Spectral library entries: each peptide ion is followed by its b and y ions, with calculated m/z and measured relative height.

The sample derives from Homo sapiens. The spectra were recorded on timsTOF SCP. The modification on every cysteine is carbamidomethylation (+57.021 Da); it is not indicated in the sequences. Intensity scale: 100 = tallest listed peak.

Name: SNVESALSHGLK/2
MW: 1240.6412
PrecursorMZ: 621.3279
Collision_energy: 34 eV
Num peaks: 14
260.197 56 y2
301.151 100 b3
317.218 46 y3
430.193 64 b4
454.277 23 y4
517.225 62 b5
541.309 59 y5
588.262 56 b6
654.393 49 y6
725.430 61 y7
812.462 99 y8
941.505 51 y9
982.459 45 b10
1040.573 6 y10

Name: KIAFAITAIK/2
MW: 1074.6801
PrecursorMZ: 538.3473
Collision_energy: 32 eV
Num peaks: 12
260.197 47 y2
331.234 29 y3
432.282 38 y4
531.329 53 b5
545.366 39 y5
616.403 33 y6
644.413 55 b6
745.461 33 b7
763.471 87 y7
816.498 23 b8
834.508 100 y8
947.592 65 y9

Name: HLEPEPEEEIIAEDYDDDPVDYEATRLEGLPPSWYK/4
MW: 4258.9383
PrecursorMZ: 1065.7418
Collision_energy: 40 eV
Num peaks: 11
545.738 76 b9^2
602.280 49 b10^2
606.288 42 b5
658.822 100 b11^2
694.341 74 b12^2
777.393 48 y6
832.384 44 b7
897.907 71 b15^2
1090.469 36 b9
1233.577 34 y21^2
1387.674 27 b12

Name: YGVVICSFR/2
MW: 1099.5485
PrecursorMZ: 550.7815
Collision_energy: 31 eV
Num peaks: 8
221.092 29 b2
320.160 29 b3
409.219 24 y3
692.344 31 b6
779.376 32 b7
781.403 100 y6
880.471 20 y7
937.492 27 y8

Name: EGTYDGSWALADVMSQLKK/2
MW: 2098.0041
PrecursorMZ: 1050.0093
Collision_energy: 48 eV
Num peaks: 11
275.208 91 y2
516.350 7 y4
566.209 30 b5
603.382 67 y5
623.231 43 b6
710.263 43 b7
734.423 35 y6
967.379 57 b9
1019.555 100 y9
1132.639 45 y10
1266.527 28 b12